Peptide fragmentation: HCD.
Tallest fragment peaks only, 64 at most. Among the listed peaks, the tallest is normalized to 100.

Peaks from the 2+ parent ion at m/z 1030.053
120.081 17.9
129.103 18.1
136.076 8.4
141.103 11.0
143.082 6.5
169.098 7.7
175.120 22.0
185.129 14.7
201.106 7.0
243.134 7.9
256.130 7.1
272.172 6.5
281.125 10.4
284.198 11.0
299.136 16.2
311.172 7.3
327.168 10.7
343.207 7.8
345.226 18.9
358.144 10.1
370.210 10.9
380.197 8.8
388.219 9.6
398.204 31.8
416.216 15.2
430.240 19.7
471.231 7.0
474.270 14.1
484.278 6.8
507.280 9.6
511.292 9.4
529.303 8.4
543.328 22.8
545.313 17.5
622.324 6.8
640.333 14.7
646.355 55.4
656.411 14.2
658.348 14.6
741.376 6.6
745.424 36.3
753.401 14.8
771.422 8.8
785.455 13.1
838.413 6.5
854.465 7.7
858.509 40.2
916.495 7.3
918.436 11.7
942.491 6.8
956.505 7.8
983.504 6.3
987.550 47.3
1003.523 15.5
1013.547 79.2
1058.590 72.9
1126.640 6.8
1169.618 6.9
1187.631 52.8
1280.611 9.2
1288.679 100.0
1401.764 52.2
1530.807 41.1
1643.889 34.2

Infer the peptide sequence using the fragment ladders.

With a charge of 2+, the precursor at m/z 1030.053 amounts to 2058.091 Da as a neutral molecule.

Beginning at water plus a proton (19.018), read the y ions from the C-terminus:
y1 175.120: +156.102 = R
y3 345.226: +170.106 = a gap that may be A + V, or G + L/I (this step gives no order)
y4 474.270: +129.044 = E
y6 646.355: +172.085 = a gap that may be A + T (this step gives no order)
y7 745.424: +99.069 = V
y8 858.509: +113.085 = L/I
y9 987.550: +129.041 = E
y10 1058.590: +71.040 = A
y11 1187.631: +129.041 = E
y12 1288.679: +101.048 = T
y13 1401.764: +113.085 = L/I
y14 1530.807: +129.043 = E
y15 1643.889: +113.082 = L/I
Gap between the last y ion and the whole peptide (MH+): 415.21 = a stretch that the mass alone does not identify

b ions: N-terminus first, starting mass one proton (1.007):
b2 143.082: +142.075 = a mass that would fit A + A
b? 416.216: +273.134 = a gap that may be C(+57.02) + L/I (this step gives no order)
b? 529.303: +113.087 = L/I
b? 658.348: +129.045 = E
b? 771.422: +113.074 = L/I

Sequence with mass gaps: (142.075 Da)(273.134 Da)LELTEAELV(172.085 Da)E(170.106 Da)R. I and L are not distinguished.

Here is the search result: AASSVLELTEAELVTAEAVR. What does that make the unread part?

The gap of 142.075 is AA, calculated 142.074.
The gap of 273.134 is SSV, calculated 273.132.
The gap of 172.085 is TA, calculated 172.085.
The gap of 170.106 is AV, calculated 170.106.
Whole peptide: calculated 2058.084 Da, measured 2058.091.

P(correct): 99%
Fragment annotation: 143.082 (b2) | 175.120 (y1) | 243.134 (int. LE) | 299.136 (b4-H2O) | 345.226 (y3) | 388.219 (a5) | 398.204 (b5-H2O) | 416.216 (b5) | 474.270 (y4) | 511.292 (b6-H2O) | 529.303 (b6) | 640.333 (b7-H2O) | 646.355 (y6) | 658.348 (b7) | 745.424 (y7) | 771.422 (b8) | 854.465 (b9-H2O) | 858.509 (y8) | 983.504 (b10-H2O) | 987.550 (y9) | 1058.590 (y10) | 1169.618 (y11-H2O) | 1187.631 (y11) | 1288.679 (y12) | 1401.764 (y13) | 1530.807 (y14) | 1643.889 (y15)